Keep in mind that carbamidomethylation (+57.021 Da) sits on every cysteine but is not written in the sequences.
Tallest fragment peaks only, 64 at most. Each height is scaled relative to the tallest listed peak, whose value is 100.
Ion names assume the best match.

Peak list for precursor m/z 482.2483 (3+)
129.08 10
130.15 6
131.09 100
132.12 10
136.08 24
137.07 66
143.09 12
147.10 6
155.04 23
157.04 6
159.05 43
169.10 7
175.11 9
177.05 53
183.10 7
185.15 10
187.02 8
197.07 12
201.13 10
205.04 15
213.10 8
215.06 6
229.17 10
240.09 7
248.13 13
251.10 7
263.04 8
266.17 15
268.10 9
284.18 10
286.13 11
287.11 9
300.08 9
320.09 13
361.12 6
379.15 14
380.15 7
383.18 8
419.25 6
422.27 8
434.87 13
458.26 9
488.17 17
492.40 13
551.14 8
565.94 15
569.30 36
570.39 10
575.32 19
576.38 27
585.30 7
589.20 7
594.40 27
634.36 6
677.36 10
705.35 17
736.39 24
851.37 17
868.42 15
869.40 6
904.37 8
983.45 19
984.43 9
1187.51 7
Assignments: a2+ at 131.09 | imm Y at 136.08 | y1-H2O+ at 137.07 | y1+ at 155.04 | b2+ at 159.05 | b3-H2O+ at 240.09 | y2-H2O+ at 266.17 | y2+ at 284.18 | y3+ at 383.18 | y7++ at 434.87 | b9-H2O++ at 458.26 | y8++ at 492.40 | y9++ at 565.94 | y5+ at 569.30 | y5+ 13C at 570.39 | y10-H2O++ at 585.30 | y10++ at 594.40 | y6+ at 705.35 | y7-NH3+ at 851.37 | y7+ at 868.42 | y7+ 13C at 869.40 | y8+ at 983.45 | y8+ 13C at 984.43 | y10+ at 1187.51
What it could be:
  SAVGFDYK[Label:13C(6)15N(2)]GEVEK[Label:13C(6)15N(2)] (99%)
Mods: a heavy SILAC label on K8 and a heavy SILAC label on K13 | Formula: C52[13C]12H97N11[15N]4O22 | Theoretical neutral mass: 1443.7217 Da | Backbone bonds with an ion: 10 of 12 | From protein: Hematopoietic lineage cell-specific protein (HCLS1, P14317) | Organism: Homo sapiens | Measured neutral mass: 1443.723 Da | Order taken from the database: S1-A2, G9-E10

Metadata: The biological material was derived from Homo sapiens. The instrument was Orbitrap Fusion. Low-resolution MS/MS; allow 0.5 m/z on fragment masses.